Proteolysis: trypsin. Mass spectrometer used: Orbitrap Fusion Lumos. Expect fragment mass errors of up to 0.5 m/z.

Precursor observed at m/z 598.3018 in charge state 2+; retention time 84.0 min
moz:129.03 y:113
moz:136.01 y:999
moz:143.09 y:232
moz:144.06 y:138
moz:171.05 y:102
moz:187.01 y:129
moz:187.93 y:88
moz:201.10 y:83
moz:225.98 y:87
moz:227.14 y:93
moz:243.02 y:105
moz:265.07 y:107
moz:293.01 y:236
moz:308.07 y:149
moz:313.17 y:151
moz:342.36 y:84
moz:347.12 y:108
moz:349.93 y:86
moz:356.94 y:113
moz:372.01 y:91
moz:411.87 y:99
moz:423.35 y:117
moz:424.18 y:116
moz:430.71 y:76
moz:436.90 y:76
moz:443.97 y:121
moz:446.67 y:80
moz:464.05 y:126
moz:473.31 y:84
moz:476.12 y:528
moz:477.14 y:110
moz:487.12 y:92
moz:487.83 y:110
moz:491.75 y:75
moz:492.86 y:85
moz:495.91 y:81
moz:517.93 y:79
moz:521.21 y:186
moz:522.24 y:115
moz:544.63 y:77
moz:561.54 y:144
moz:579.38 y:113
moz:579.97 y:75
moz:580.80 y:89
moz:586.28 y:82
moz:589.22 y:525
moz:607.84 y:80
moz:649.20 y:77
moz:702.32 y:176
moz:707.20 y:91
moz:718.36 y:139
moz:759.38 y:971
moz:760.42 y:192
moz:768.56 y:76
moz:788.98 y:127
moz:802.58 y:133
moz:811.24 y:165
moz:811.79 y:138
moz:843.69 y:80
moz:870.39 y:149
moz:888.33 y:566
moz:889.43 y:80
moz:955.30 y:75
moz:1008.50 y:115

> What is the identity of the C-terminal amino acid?
Arginine, i.e. R.

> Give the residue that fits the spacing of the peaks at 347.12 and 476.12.
The gap amounts to 129.00; the matching residue is glutamate (E) at residue mass 129.04.

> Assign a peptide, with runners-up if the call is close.
SGYEGLLETAR
Chance of being right: 99%
Could also be: -

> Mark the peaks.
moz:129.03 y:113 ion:?
moz:136.01 y:999 ion:immonium Y
moz:143.09 y:232 ion:?
moz:144.06 y:138 ion:?
moz:171.05 y:102 ion:?
moz:187.01 y:129 ion:?
moz:187.93 y:88 ion:?
moz:201.10 y:83 ion:?
moz:225.98 y:87 ion:?
moz:227.14 y:93 ion:?
moz:243.02 y:105 ion:?
moz:265.07 y:107 ion:?
moz:293.01 y:236 ion:?
moz:308.07 y:149 ion:b3
moz:313.17 y:151 ion:?
moz:342.36 y:84 ion:?
moz:347.12 y:108 ion:y3
moz:349.93 y:86 ion:?
moz:356.94 y:113 ion:?
moz:372.01 y:91 ion:?
moz:411.87 y:99 ion:?
moz:423.35 y:117 ion:?
moz:424.18 y:116 ion:?
moz:430.71 y:76 ion:?
moz:436.90 y:76 ion:?
moz:443.97 y:121 ion:?
moz:446.67 y:80 ion:?
moz:464.05 y:126 ion:?
moz:473.31 y:84 ion:?
moz:476.12 y:528 ion:y4
moz:477.14 y:110 ion:y4 13C
moz:487.12 y:92 ion:?
moz:487.83 y:110 ion:?
moz:491.75 y:75 ion:?
moz:492.86 y:85 ion:?
moz:495.91 y:81 ion:?
moz:517.93 y:79 ion:?
moz:521.21 y:186 ion:?
moz:522.24 y:115 ion:?
moz:544.63 y:77 ion:?
moz:561.54 y:144 ion:?
moz:579.38 y:113 ion:?
moz:579.97 y:75 ion:?
moz:580.80 y:89 ion:?
moz:586.28 y:82 ion:?
moz:589.22 y:525 ion:?
moz:607.84 y:80 ion:?
moz:649.20 y:77 ion:?
moz:702.32 y:176 ion:y6
moz:707.20 y:91 ion:?
moz:718.36 y:139 ion:?
moz:759.38 y:971 ion:y7
moz:760.42 y:192 ion:y7 13C
moz:768.56 y:76 ion:?
moz:788.98 y:127 ion:?
moz:802.58 y:133 ion:?
moz:811.24 y:165 ion:?
moz:811.79 y:138 ion:?
moz:843.69 y:80 ion:?
moz:870.39 y:149 ion:y8-H2O
moz:888.33 y:566 ion:y8
moz:889.43 y:80 ion:y8 13C
moz:955.30 y:75 ion:?
moz:1008.50 y:115 ion:?

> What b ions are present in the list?
b3.

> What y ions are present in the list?
y3, y4, y6, y7 and y8.